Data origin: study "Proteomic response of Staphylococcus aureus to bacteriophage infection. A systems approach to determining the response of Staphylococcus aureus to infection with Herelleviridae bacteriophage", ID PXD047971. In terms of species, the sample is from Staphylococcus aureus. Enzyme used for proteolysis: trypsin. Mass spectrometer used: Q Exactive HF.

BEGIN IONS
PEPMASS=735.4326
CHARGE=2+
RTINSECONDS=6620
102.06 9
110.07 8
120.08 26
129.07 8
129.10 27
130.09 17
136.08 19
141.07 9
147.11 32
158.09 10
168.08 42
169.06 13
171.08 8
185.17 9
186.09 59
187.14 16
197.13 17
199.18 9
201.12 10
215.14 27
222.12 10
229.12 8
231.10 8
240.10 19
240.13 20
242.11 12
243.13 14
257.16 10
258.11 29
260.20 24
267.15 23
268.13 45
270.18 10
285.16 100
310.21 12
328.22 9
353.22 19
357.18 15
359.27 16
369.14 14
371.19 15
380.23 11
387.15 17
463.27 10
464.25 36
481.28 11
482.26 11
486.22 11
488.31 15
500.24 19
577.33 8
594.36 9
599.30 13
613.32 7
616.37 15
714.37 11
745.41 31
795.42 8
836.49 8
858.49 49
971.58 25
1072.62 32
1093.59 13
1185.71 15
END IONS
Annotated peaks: y1 +K at 147.11 | y2 +L at 260.20 | y3 +V at 359.27 | y4 +E at 488.31 | y5 +Q at 616.37 | y6 +E at 745.41 | y7 +I at 858.49 | y8 +I at 971.58 | y9 +T at 1072.62 | y10 +L at 1185.71 | b2 +QG at 186.09 | b3 +V at 285.16 | y1-H2O at 129.10 | y1-NH3 at 130.09 | b2-H2O at 168.08 | b2-NH3 at 169.06 | b3-H2O at 267.15 | b3-NH3 at 268.13 | b4-H2O at 380.23 | b5-H2O at 481.28 | b5-NH3 at 482.26 | b6-H2O at 594.36 | b8-H2O at 836.49 | b10-H2O at 1093.59 | a2 at 158.09 | a3 at 257.16 | int LT-CO at 187.14 | int LT-H2O at 197.13 | int EV-CO at 201.12 | int LT at 215.14 | int EV at 229.12 | int EQ-H2O at 240.10 | int IE at 243.13 | int EQ at 258.11 | int GVL at 270.18 | int LTI-H2O at 310.21 | int LTI at 328.22 | int QEV at 357.18 | int EQE-H2O at 369.14 | int IEQ at 371.19 | int EQE at 387.15 | int EQEV at 486.22 | int IEQE at 500.24 | E immonium at 102.06
Potential peptides: {"QGVLTIIEQEVLK": 0.99}
Molecular formula: C66H116N16O21
Precursor error: +0.4 ppm
Cleavages seen: 11 of 12
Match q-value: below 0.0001
Precursor neutral mass: 1468.851 Da
Stretches of unproven order: Q1-G2